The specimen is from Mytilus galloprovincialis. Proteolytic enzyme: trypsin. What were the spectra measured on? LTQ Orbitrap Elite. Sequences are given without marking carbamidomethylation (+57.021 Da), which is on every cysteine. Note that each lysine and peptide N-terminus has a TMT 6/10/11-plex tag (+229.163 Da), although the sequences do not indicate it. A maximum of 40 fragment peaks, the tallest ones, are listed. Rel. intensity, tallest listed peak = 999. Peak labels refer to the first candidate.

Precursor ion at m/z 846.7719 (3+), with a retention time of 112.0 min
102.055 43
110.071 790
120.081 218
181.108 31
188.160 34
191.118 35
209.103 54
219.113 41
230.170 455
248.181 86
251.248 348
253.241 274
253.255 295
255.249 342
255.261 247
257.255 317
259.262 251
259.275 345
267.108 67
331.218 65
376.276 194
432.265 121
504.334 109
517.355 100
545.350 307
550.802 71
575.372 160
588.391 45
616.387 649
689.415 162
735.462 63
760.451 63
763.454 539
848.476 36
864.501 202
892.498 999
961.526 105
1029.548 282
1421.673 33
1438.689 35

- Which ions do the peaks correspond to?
  892.498 (b_6), 110.071 (imm. H), 616.387 (b_4), 763.454 (b_5), 230.170 (tag ion), 545.350 (b_3), 1029.548 (b_7), 120.081 (imm. F), 864.501 (a_6), 376.276 (y_1), 689.415 (y_4), 575.372 (y_3), 432.265 (b_2), 504.334 (y_2), 961.526 (y_7), 517.355 (a_3), 550.802 (b_8++), 267.108 (int. EH), 331.218 (b_1), 735.462 (a_5), 760.451 (y_5), 209.103 (int. HA), 588.391 (a_4), 102.055 (imm. E), 219.113 (int. AF), 191.118 (int. AF-CO), 181.108 (int. HA-CO)

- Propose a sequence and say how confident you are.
  TTLAFEHAFDNTNSANAQK (confident)